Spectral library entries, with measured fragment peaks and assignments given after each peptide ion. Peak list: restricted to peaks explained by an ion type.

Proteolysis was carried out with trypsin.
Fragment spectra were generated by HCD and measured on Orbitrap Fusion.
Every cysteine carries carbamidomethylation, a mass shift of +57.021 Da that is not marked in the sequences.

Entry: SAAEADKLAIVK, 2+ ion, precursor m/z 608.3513
129.102, 853 [y1-H2O]
130.086, 486 [y1-NH3]
131.082, 504 [a2]
147.113, 999 [y1]
159.076, 565 [b2]
230.114, 361 [b3]
246.181, 400 [y2]
529.316, 566 [y10^2+]
857.436, 302 [b9]
857.546, 405 [y8]
970.519, 328 [b10]
ID confidence: very strong

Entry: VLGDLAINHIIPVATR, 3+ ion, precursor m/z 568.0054
175.119, 371 [y1]
185.165, 999 [a2]
213.160, 323 [b2]
286.140, 175 [LGD internal]
299.172, 178 [AIN internal]
543.325, 443 [y5]
656.409, 257 [y6]
745.427, 991 [y14^2+]
769.492, 240 [y7]
801.969, 231 [y15^2+]
802.470, 267 [y15^2+ 13C]
906.551, 168 [y8]
1020.585, 252 [y9]
ID confidence: very strong

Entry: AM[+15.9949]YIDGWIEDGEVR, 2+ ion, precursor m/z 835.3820
159.091, 432 [Imm-W]
175.118, 500 [y1]
219.078, 999 [b2]
302.096, 380 [EDG internal]
382.141, 643 [b3]
460.249, 408 [y4]
704.316, 319 [y6]
817.399, 453 [y7]
1060.502, 505 [y9]
1175.523, 787 [y10]
1288.615, 281 [y11]
ID confidence: very strong